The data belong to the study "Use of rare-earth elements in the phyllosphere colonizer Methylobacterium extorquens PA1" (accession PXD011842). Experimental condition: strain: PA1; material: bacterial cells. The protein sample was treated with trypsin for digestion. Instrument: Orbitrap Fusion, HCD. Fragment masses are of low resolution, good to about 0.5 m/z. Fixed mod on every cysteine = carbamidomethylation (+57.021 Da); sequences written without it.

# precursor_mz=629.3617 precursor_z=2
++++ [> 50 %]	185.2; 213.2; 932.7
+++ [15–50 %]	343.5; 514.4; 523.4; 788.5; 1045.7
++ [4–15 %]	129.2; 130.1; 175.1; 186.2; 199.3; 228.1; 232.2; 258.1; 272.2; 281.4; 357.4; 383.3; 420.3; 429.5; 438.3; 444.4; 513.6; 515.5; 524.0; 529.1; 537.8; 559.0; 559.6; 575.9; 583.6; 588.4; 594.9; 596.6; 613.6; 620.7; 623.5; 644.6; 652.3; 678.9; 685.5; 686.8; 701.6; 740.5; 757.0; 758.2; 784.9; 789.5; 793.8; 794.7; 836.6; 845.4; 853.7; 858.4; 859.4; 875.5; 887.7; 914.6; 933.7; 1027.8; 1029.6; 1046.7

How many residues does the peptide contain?
Residue count: 13.

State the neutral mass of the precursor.
1256.709 Da, which is the difference m/z − 1.00728 multiplied by 2.

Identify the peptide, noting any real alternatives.
VIIGSSGAELGVR
Probability: 0.99
Could also be: none found

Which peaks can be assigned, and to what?
y(1) 175.1; a(2) 185.2; b(2) 213.2; b(4) 383.3; y(9)-H2O(2+) 429.5; y(9)(2+) 438.3; y(4) 444.4; y(11)-H2O(2+) 514.4; y(11)(2+) 523.4; y(6) 644.6; b(8) 685.5; y(7) 701.6; y(8) 788.5; y(8) isotope 789.5; y(9)-NH3 858.4; y(9)-NH3 isotope 859.4; y(9) 875.5; y(10)-H2O 914.6; y(10) 932.7; y(10) isotope 933.7; y(11) 1045.7; y(11) isotope 1046.7

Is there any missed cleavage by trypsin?
Count: 0.

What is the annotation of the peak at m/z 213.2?
What appears at m/z 213.2 is b(2), namely the first 2 residues (VI), charge 1+.

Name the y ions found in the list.
y1, y4, y6, y7, y8, y9, y10 and y11.